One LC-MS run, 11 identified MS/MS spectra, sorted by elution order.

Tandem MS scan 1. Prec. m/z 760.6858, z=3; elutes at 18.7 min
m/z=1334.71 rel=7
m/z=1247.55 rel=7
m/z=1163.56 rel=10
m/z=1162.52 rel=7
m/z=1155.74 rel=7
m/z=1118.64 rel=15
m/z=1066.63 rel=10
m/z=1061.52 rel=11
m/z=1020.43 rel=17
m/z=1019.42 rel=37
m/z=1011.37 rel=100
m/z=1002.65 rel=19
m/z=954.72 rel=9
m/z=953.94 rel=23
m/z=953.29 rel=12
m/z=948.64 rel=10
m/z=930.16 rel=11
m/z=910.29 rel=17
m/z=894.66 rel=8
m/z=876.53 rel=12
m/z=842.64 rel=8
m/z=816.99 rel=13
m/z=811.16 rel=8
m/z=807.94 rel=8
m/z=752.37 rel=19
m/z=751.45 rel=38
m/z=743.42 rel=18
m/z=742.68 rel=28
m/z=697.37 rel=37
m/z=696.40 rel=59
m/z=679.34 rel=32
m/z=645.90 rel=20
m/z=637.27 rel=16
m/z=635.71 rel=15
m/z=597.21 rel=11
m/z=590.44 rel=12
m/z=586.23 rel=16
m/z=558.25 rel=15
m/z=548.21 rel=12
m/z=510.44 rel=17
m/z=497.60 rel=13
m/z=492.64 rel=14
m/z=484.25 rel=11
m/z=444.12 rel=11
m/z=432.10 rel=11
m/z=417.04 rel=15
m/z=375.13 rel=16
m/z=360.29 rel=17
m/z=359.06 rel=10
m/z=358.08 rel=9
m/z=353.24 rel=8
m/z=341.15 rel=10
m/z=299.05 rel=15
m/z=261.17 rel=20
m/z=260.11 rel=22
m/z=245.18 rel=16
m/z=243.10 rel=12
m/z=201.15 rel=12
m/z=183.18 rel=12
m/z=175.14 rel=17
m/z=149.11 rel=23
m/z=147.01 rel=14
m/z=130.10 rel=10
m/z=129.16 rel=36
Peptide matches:
1. MQDSGEEGLSQVGSNETVERK (prob. 0.90)
PTMs: none
Precursor mass error: +0.9 ppm
Share of listed intensity explained: 40%
Labelled peaks:
| m/z | ion |
|---|---|
| 1011.37 | y_19++ |
| 751.45 | b_15-H2O++ |
| 1019.42 | y_9 |
| 129.16 | y_1-H2O |
| 953.94 | y_18++ |
| 260.11 | b_2 |
| 743.42 | y_6-H2O or y_14-H2O++ |
| 910.29 | y_17++ |
| 1020.43 | y_9 isotope |
| 510.44 | y_9++ |
| 375.13 | b_3 |
| 1118.64 | y_10 |
| 147.01 | y_1 |
| 816.99 | y_15++ |
| 243.10 | b_2-NH3 |
| 432.10 | y_3 |
| 444.12 | b_4-H2O |
| 358.08 | b_3-NH3 |
| 807.94 | y_15-H2O++ |
| 1162.52 | b_11 |

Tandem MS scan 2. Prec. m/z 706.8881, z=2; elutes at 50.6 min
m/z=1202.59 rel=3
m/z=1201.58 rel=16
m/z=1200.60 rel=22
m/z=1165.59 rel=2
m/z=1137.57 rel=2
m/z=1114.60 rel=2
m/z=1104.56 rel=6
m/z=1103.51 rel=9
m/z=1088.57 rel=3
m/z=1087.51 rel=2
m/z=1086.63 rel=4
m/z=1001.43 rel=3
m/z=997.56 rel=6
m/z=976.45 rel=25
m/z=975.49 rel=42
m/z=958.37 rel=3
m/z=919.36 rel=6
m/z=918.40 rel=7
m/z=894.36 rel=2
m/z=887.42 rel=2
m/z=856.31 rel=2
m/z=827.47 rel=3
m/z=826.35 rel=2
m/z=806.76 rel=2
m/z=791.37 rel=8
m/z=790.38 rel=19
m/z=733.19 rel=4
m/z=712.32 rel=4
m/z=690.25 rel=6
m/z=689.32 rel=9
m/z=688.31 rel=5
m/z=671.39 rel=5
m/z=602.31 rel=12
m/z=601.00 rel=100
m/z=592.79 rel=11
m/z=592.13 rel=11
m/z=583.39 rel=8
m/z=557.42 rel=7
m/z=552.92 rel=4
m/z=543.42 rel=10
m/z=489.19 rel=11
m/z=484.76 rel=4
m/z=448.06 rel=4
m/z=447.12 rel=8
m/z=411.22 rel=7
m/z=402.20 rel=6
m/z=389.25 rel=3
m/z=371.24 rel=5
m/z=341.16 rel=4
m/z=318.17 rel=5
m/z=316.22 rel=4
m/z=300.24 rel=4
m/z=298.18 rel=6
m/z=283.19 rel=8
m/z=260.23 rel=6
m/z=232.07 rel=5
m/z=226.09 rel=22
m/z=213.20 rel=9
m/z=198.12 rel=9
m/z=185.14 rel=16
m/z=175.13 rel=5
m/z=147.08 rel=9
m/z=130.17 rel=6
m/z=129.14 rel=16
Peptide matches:
1. VLPQGQGMLSGIGR (prob. 0.99)
PTMs: none
Precursor mass error: +0.8 ppm
Share of listed intensity explained: 57%
Labelled peaks:
| m/z | ion |
|---|---|
| 601.00 | y_12++ |
| 975.49 | y_10 |
| 976.45 | y_10 isotope |
| 1200.60 | y_12 |
| 790.38 | y_8 |
| 185.14 | a_2 |
| 1201.58 | y_12 isotope |
| 602.31 | y_6 |
| 489.19 | y_5 |
| 543.42 | y_11-H2O++ |
| 213.20 | b_2 |
| 1103.51 | y_11 |
| 791.37 | y_8 isotope |
| 918.40 | y_9 |
| 1104.56 | y_11 isotope |
| 402.20 | y_4 |
| 232.07 | y_2 |
| 175.13 | y_1 |
| 958.37 | y_10-NH3 |

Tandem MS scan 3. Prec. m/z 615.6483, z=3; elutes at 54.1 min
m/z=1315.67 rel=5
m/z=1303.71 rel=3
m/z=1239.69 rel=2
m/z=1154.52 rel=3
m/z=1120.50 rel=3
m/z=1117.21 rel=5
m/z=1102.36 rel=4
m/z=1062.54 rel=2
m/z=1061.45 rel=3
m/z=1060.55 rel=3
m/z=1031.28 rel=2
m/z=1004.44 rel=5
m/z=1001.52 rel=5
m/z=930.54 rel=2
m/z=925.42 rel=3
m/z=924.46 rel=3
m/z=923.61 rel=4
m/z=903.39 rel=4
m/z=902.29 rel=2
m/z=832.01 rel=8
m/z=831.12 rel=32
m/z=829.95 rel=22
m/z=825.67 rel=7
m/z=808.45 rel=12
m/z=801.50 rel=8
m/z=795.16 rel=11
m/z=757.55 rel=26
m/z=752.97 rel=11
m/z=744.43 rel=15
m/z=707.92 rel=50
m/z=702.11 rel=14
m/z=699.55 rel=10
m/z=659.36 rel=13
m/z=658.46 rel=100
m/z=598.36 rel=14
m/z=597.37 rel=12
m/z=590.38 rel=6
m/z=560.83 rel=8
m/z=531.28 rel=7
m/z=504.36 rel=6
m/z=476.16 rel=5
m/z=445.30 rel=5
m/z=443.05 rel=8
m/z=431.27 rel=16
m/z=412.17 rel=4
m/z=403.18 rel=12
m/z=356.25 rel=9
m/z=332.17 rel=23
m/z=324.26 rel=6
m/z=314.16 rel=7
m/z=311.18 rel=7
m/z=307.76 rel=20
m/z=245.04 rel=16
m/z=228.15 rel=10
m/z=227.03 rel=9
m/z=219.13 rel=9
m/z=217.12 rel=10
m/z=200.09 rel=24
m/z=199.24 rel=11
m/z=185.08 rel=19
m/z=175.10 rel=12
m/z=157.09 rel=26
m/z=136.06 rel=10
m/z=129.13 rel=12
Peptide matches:
1. SPFVVPVTEGCDPSRVR (prob. 0.99)
PTMs: none
Precursor mass error: -1.1 ppm
Share of listed intensity explained: 50%
Labelled peaks:
| m/z | ion |
|---|---|
| 658.46 | y_12++ |
| 707.92 | y_13++ |
| 831.12 | y_15++ |
| 157.09 | a_2 or y_1-H2O |
| 757.55 | y_14++ |
| 332.17 | b_3 |
| 307.76 | y_5++ |
| 185.08 | b_2 |
| 431.27 | b_4 |
| 403.18 | a_4 |
| 175.10 | y_1 |
| 597.37 | y_5-NH3 |
| 699.55 | b_14-H2O++ or y_13-NH3++ |
| 1315.67 | y_12 |
| 1001.52 | y_9-NH3 |
| 445.30 | y_8++ |

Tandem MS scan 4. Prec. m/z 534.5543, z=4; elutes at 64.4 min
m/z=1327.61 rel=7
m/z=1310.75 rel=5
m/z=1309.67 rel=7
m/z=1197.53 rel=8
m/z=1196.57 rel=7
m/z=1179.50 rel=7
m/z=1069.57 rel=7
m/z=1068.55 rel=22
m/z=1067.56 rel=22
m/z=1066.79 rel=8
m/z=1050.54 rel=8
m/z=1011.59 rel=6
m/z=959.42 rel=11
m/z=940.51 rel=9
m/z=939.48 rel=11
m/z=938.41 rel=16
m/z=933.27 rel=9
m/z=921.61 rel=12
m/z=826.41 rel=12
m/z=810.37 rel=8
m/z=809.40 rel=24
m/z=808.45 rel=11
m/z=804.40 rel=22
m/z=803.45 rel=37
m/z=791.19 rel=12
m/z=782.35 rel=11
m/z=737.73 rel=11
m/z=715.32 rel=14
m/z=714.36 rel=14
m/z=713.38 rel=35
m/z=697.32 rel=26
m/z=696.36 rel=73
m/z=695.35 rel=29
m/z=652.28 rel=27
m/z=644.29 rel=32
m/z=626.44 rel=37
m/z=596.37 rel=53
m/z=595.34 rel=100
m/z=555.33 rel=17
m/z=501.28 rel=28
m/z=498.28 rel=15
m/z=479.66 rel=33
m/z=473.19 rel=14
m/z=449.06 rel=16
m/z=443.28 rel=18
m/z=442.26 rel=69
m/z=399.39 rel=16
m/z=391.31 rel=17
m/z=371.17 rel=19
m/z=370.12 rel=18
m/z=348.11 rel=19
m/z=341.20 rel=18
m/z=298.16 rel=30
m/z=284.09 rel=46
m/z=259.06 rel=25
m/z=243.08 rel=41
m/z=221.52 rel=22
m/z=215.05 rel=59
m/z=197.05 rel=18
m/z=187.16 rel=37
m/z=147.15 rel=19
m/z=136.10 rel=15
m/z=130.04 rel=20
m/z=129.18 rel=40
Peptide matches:
1. LKEIQTILEEEITPTIHK (prob. 0.98)
PTMs: none
Precursor mass error: -0.2 ppm
Share of listed intensity explained: 42%
Labelled peaks:
| m/z | ion |
|---|---|
| 595.34 | y_5 |
| 696.36 | y_6 |
| 284.09 | y_2 |
| 243.08 | b_4++ |
| 713.38 | b_6 |
| 298.16 | y_5++ |
| 695.35 | b_6-H2O |
| 697.32 | y_6 isotope |
| 809.40 | y_7 or b_7-NH3 |
| 1068.55 | b_9 |
| 1067.56 | y_9 |
| 371.17 | b_3 |
| 147.15 | y_1 |
| 938.41 | y_8 |
| 498.28 | y_4 |
| 714.36 | b_6 isotope |
| 826.41 | b_7 or y_14++ |
| 921.61 | b_8-H2O or y_8-NH3 |
| 808.45 | b_7-H2O |
| 1197.53 | b_10 |
| 1069.57 | b_9 isotope |
| 1179.50 | y_10-NH3 |
| 1309.67 | y_11 |
| 1196.57 | y_10 |
| 1011.59 | y_17++ |
| 1310.75 | y_11 isotope |

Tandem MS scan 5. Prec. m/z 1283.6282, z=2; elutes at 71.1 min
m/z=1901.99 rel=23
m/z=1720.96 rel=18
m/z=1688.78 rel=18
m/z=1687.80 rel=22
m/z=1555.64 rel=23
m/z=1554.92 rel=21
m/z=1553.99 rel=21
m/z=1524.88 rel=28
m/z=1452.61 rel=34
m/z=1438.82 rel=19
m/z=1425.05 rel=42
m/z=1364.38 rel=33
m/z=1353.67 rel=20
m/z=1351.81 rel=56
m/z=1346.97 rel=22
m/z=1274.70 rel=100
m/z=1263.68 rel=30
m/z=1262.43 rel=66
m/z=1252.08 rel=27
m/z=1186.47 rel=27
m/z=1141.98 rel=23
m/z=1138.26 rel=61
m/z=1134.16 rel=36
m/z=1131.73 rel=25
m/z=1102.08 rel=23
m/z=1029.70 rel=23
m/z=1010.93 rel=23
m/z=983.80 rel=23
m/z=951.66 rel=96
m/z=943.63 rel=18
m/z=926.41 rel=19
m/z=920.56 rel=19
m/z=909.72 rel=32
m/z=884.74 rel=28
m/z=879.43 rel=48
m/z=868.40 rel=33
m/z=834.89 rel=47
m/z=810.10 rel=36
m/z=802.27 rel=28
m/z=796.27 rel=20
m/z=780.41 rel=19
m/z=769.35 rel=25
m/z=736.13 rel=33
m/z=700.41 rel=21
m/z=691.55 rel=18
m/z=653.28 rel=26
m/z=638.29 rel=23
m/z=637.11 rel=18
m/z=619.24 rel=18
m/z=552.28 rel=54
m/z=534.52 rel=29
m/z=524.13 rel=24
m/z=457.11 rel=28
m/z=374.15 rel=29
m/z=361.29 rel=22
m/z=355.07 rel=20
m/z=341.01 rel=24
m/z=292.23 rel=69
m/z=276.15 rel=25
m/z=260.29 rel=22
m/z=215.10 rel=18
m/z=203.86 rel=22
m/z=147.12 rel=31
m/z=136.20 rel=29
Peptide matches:
1. YQMEIPENIADRNLPEEYTLK (prob. 0.99)
PTMs: none
Precursor mass error: -0.1 ppm
Share of listed intensity explained: 35%
Labelled peaks:
| m/z | ion |
|---|---|
| 1274.70 | precursor-H2O++ |
| 951.66 | y_16++ |
| 292.23 | b_2 |
| 1262.43 | y_10 |
| 1138.26 | y_19++ |
| 552.28 | b_4 |
| 879.43 | y_7 |
| 147.12 | y_1 |
| 653.28 | y_5 |
| 524.13 | y_4 or a_4 |
| 1901.99 | y_16 |
| 1687.80 | b_14 |
| 260.29 | y_2 |
| 361.29 | y_3 |
| 1688.78 | b_14 isotope |

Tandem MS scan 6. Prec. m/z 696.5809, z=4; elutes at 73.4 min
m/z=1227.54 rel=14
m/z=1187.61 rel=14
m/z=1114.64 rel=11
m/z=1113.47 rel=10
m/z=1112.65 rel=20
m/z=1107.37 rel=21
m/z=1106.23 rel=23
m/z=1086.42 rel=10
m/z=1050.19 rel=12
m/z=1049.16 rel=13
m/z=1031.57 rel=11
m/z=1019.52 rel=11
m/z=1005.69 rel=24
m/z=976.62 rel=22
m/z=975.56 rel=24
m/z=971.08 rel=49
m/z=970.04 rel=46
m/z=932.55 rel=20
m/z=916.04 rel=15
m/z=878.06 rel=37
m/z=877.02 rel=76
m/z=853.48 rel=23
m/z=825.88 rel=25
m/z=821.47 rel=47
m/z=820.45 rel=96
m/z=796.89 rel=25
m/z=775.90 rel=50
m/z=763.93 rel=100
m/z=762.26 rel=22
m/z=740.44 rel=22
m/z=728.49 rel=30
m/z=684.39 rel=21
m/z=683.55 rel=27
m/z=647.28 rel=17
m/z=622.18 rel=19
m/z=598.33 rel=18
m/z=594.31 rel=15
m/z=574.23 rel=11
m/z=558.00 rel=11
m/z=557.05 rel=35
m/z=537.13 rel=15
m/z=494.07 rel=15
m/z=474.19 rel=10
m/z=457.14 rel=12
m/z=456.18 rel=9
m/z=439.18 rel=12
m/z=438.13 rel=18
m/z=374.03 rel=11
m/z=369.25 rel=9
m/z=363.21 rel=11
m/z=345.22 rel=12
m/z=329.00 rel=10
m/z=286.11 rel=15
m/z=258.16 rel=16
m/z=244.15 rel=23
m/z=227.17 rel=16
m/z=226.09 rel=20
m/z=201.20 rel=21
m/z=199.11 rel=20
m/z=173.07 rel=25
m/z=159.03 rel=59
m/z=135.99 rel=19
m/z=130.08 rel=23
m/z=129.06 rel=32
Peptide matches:
1. ENETVNSAWLLAEVDHWNNEKER (prob. 0.99)
PTMs: none
Precursor mass error: -0.1 ppm
Share of listed intensity explained: 46%
Labelled peaks:
| m/z | ion |
|---|---|
| 763.93 | y_12++ |
| 820.45 | y_13++ |
| 877.02 | y_14++ |
| 159.03 | imm. W |
| 970.04 | y_15++ |
| 557.05 | y_8++ |
| 728.49 | y_11++ |
| 975.56 | y_7 |
| 1005.69 | y_16++ |
| 244.15 | b_2 |
| 1106.23 | y_18++ |
| 226.09 | b_2-H2O |
| 1112.65 | y_8 |
| 647.28 | y_15+++ |
| 286.11 | y_2-H2O |
| 1227.54 | y_9 |
| 1049.16 | y_17++ |
| 345.22 | a_3 |
| 457.14 | b_4-NH3 |
| 1031.57 | b_9 |
| 474.19 | b_4 |
| 1113.47 | y_8 isotope |
| 456.18 | b_4-H2O |

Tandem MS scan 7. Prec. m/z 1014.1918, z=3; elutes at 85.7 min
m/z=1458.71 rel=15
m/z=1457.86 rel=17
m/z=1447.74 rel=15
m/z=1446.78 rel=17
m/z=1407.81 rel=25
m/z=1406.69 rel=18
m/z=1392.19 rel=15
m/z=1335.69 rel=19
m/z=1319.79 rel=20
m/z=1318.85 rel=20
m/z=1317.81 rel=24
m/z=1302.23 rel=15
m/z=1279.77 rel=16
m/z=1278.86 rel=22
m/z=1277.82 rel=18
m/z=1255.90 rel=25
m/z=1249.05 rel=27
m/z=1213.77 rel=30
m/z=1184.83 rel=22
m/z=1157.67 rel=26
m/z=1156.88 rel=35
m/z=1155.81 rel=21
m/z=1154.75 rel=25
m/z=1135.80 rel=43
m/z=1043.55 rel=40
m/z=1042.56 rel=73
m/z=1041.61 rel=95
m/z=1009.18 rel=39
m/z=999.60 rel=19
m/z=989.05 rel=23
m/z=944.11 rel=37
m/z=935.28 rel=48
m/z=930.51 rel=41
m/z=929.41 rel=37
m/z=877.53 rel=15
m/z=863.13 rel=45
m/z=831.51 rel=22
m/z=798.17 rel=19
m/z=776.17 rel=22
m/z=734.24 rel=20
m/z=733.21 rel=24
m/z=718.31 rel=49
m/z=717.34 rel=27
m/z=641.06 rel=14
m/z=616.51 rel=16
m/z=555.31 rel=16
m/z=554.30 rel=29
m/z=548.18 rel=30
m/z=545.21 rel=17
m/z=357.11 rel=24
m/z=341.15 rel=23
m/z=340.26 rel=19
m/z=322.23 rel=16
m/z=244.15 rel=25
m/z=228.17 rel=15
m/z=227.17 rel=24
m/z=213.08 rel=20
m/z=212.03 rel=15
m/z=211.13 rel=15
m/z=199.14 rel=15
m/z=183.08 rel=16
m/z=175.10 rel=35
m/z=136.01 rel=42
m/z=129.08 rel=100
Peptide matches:
1. KVEQMIANDNSLNHEYLPILGLPEFR (prob. 0.99)
PTMs: none
Precursor mass error: +1.6 ppm
Share of listed intensity explained: 36%
Labelled peaks:
| m/z | ion |
|---|---|
| 1041.61 | y_9 |
| 1042.56 | y_9 isotope |
| 718.31 | y_6 |
| 136.01 | imm. Y |
| 944.11 | b_16++ |
| 1156.88 | y_20++ |
| 175.10 | y_1 |
| 548.18 | y_4 |
| 1154.75 | y_10 |
| 1317.81 | y_11 |
| 357.11 | b_3 |
| 1278.86 | y_22++ |
| 831.51 | y_7 |
| 1155.81 | y_10 isotope |
| 1318.85 | y_11 isotope |
| 798.17 | b_14++ |
| 1446.78 | y_12 |
| 322.23 | y_2 |
| 1447.74 | y_12 isotope |
| 211.13 | b_2-NH3 |

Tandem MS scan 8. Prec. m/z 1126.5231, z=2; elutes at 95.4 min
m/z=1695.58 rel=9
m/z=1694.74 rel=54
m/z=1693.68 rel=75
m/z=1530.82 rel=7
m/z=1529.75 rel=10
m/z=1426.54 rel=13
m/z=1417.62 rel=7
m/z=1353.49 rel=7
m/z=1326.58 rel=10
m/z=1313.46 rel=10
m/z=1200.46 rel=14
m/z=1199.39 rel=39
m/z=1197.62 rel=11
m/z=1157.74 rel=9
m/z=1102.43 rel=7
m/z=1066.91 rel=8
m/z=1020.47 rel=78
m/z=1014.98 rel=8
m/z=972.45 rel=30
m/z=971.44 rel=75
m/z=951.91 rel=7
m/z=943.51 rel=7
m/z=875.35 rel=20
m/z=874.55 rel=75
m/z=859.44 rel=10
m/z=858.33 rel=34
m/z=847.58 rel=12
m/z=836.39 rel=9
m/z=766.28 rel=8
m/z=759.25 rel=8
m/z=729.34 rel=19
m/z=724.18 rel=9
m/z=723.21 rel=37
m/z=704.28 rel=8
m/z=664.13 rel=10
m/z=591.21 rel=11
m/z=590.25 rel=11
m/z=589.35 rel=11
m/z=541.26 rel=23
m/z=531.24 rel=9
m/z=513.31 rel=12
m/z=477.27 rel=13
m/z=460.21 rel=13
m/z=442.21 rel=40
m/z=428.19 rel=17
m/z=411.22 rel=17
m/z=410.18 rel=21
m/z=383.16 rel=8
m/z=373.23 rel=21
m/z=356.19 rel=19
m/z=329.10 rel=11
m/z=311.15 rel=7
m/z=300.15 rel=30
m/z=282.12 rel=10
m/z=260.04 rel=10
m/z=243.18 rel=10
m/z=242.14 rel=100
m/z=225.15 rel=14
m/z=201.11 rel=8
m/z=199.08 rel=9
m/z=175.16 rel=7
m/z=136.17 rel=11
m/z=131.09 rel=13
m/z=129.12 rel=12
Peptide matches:
1. LQMSVPGILNPHEIPEEMCD (prob. 0.99)
PTMs: none
Precursor mass error: -0.3 ppm
Share of listed intensity explained: 44%
Labelled peaks:
| m/z | ion |
|---|---|
| 242.14 | b_2 |
| 1693.68 | y_15 |
| 1694.74 | y_15 isotope |
| 442.21 | b_4-H2O |
| 1199.39 | y_10 |
| 723.21 | y_6 |
| 541.26 | b_5-H2O |
| 373.23 | b_3 |
| 356.19 | b_3-NH3 |
| 225.15 | b_2-NH3 |
| 1200.46 | y_10 isotope |
| 1426.54 | y_12 |
| 460.21 | b_4 |
| 847.58 | y_15++ |
| 591.21 | y_10-H2O++ |
| 1529.75 | b_14 |
| 1313.46 | y_11 |
| 724.18 | y_6 isotope |
| 531.24 | a_5 |
| 836.39 | y_7 |
| 1102.43 | y_9 |
| 1530.82 | b_14 isotope |

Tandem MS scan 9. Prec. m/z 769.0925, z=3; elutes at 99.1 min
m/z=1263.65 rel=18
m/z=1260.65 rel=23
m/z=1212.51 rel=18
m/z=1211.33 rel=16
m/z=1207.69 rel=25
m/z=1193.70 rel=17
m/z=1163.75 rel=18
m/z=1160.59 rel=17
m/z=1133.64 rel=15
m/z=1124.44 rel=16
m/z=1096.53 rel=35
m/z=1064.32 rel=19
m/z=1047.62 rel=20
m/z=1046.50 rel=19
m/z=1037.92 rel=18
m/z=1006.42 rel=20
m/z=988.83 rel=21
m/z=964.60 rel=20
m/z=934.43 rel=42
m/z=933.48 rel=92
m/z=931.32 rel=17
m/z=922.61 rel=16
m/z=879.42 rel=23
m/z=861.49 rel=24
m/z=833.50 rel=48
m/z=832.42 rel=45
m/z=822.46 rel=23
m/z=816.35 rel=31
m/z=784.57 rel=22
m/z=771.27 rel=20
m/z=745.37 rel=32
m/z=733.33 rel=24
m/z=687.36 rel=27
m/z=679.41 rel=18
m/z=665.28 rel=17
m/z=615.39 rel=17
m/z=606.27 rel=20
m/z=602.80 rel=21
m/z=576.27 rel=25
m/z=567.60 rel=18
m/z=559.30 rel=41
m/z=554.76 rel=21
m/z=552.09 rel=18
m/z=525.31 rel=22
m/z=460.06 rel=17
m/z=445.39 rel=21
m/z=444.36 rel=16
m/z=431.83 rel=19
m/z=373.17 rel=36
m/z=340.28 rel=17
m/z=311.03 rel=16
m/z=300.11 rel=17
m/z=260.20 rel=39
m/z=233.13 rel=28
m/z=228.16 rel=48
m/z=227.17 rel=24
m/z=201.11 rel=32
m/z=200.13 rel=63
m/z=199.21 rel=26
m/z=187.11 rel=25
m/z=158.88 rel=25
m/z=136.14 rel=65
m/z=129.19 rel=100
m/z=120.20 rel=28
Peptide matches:
1. LLKPGGVLTYCNLTSWGELLK (prob. 0.99)
PTMs: none
Precursor mass error: +0.2 ppm
Share of listed intensity explained: 37%
Labelled peaks:
| m/z | ion |
|---|---|
| 933.48 | y_8 |
| 136.14 | imm. Y |
| 832.42 | y_7 |
| 934.43 | y_8 isotope |
| 559.30 | y_5 |
| 260.20 | y_2 |
| 373.17 | y_3 |
| 1096.53 | y_20++ |
| 745.37 | y_6 |
| 687.36 | b_13++ |
| 199.21 | a_2 |
| 187.11 | y_3++ |
| 227.17 | b_2 |
| 861.49 | b_9-H2O or y_15-H2O++ |
| 879.42 | b_9 |
| 1046.50 | y_9 |
| 1263.65 | y_11 |
| 665.28 | b_7 |
| 1160.59 | y_10 |

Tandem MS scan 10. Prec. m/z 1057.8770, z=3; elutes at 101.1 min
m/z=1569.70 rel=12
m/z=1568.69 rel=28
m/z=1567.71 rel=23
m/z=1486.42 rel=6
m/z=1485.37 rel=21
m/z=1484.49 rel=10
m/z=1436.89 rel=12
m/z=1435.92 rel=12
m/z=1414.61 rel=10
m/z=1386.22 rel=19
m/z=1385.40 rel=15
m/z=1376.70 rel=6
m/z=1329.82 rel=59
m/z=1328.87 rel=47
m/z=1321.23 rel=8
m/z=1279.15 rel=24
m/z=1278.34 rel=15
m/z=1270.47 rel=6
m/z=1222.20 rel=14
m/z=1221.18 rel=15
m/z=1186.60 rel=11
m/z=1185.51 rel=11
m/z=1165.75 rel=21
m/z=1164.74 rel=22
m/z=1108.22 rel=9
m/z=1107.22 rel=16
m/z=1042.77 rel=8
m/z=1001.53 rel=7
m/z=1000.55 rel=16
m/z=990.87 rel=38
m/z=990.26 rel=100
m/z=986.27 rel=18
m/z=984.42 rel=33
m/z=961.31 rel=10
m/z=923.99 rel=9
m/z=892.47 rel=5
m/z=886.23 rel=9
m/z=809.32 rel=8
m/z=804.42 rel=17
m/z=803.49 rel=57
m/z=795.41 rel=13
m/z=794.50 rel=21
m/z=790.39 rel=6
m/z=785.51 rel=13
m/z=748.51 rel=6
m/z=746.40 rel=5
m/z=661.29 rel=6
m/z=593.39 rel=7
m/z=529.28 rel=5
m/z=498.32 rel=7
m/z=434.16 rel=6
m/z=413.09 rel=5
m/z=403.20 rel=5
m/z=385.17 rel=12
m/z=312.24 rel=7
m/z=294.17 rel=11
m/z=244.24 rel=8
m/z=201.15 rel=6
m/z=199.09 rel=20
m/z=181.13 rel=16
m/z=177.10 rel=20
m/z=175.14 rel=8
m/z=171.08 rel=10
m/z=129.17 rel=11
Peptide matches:
1. GFPTITNLDEIKEWLNDKGPIENIQMR (prob. 0.99)
PTMs: none
Precursor mass error: +0.7 ppm
Share of listed intensity explained: 47%
Labelled peaks:
| m/z | ion |
|---|---|
| 990.26 | y_25+++ |
| 1329.82 | b_12 |
| 1328.87 | y_22++ |
| 1164.74 | y_19++ |
| 177.10 | a_2 |
| 986.27 | y_16++ |
| 1107.22 | y_18++ |
| 1000.55 | y_8 |
| 1221.18 | y_20++ |
| 1385.40 | y_23++ |
| 1278.34 | y_21++ |
| 385.17 | b_4-H2O |
| 1435.92 | y_24++ |
| 1185.51 | y_10 |
| 1484.49 | y_25++ |
| 1414.61 | y_12 |
| 886.23 | y_22+++ |
| 923.99 | y_23+++ |
| 175.14 | y_1 |
| 1042.77 | y_17++ |
| 593.39 | y_10++ |
| 1001.53 | y_8 isotope |
| 498.32 | b_5-H2O |
| 790.39 | y_6 |
| 434.16 | y_3 |
| 661.29 | y_5 |
| 403.20 | b_4 |

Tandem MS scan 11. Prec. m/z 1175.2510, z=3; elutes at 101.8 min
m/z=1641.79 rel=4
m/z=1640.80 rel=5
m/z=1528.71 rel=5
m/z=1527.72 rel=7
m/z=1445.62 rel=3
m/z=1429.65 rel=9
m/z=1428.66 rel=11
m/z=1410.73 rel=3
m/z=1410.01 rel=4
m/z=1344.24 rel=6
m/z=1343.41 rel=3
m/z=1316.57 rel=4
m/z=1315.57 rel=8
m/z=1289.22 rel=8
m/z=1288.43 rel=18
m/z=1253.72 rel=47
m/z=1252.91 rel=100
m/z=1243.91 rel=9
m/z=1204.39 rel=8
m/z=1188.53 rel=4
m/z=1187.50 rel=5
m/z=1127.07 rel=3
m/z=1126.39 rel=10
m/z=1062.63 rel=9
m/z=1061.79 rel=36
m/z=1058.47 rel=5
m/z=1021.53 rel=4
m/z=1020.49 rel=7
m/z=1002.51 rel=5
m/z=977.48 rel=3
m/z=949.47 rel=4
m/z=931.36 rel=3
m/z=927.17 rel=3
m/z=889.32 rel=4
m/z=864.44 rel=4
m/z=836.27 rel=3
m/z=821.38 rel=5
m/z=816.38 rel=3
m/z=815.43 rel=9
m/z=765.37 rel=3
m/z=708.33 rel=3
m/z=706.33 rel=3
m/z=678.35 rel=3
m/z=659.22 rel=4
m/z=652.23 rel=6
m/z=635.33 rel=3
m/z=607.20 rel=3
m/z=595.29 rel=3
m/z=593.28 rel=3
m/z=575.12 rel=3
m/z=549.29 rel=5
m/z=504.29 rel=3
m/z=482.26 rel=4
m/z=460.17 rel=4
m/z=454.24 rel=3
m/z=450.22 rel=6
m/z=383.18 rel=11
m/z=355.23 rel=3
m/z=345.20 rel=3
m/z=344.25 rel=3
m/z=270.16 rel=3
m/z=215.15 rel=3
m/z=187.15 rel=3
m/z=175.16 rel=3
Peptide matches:
1. ITFSGEADQAPGVEPGDIVLVLQEQDHEVFQR (prob. 0.99)
PTMs: none
Precursor mass error: +1.3 ppm
Share of listed intensity explained: 66%
Labelled peaks:
| m/z | ion |
|---|---|
| 1252.91 | y_22++ |
| 1061.79 | y_18++ |
| 1288.43 | y_23++ |
| 1428.66 | y_11 |
| 1126.39 | y_19++ |
| 1429.65 | y_11 isotope |
| 815.43 | y_6 |
| 1243.91 | y_22-H2O++ |
| 1315.57 | y_10 |
| 1527.72 | y_12 |
| 1020.49 | b_10 |
| 450.22 | y_3 |
| 821.38 | b_8 |
| 1528.71 | y_12 isotope |
| 1187.50 | y_9 |
| 1640.80 | y_13 |
| 549.29 | y_4 |
| 1002.51 | b_10-H2O |
| 1058.47 | y_8 |
| 1021.53 | b_10 isotope |
| 1316.57 | y_10 isotope |
| 1641.79 | y_13 isotope |
| 949.47 | b_9 |
| 1188.53 | y_9 isotope |
| 1410.73 | y_11-H2O |
| 931.36 | b_9-H2O |
| 927.17 | y_15++ |
| 678.35 | y_5 |
| 836.27 | b_17++ |
| 344.25 | b_3-H2O |
| 175.16 | y_1 |
| 706.33 | b_7 |
| 816.38 | y_6 isotope |
| 635.33 | b_6 |
| 187.15 | a_2 |
| 215.15 | b_2 |

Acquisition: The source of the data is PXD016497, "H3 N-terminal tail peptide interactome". Derived from Xenopus laevis. Recorded for this sample: material: egg extract; extract: biotinylated H3.3 N-terminal tail peptide pull-down, streptavidin beads. Digestion protease: trypsin. MS instrument: Orbitrap Fusion | fragmentation: HCD. Low-resolution MS/MS; allow 0.5 m/z on fragment masses.